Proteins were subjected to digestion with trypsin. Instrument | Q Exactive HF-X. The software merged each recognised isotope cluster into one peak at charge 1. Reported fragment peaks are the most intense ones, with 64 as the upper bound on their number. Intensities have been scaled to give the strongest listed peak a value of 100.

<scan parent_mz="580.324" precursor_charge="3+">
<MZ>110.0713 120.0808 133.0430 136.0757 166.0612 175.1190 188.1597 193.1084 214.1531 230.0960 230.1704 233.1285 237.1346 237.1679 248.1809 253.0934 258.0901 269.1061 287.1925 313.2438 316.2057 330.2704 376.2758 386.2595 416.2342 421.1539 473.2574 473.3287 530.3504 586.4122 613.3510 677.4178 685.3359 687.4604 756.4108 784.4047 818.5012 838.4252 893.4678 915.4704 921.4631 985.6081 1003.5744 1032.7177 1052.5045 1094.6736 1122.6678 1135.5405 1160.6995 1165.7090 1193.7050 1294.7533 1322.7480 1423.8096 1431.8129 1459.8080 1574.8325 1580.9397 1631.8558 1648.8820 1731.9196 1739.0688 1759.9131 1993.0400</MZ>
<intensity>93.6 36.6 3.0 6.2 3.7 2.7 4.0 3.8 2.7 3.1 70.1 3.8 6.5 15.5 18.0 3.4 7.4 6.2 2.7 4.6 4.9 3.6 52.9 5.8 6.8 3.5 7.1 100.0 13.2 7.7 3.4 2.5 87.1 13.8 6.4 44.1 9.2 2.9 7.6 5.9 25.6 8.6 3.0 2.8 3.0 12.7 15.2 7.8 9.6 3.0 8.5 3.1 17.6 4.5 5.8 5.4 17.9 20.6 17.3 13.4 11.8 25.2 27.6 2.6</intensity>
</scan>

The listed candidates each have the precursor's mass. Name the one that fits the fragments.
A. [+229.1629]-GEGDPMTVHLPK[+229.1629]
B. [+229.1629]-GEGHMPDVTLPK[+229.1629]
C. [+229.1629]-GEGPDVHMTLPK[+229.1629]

C, that is, [+229.1629]-GEGPDVHMTLPK[+229.1629].

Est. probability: 0.99
Peak labels:
m/z 376.2758: y1
m/z 473.3287: y2
m/z 237.1679: y2++
m/z 586.4122: y3
m/z 687.4604: y4
m/z 818.5012: y5
m/z 287.1925: b1
m/z 416.2342: b2
m/z 473.2574: b3
m/z 685.3359: b5
m/z 784.4047: b6
m/z 921.4631: b7
m/z 1052.5045: b8
m/z 1135.5405: b9-H2O
m/z 756.4108: a6
m/z 893.4678: a7
m/z 237.1346: int(VH)
m/z 269.1061: int(HM)
m/z 110.0713: H immonium
m/z 230.1704: intact tag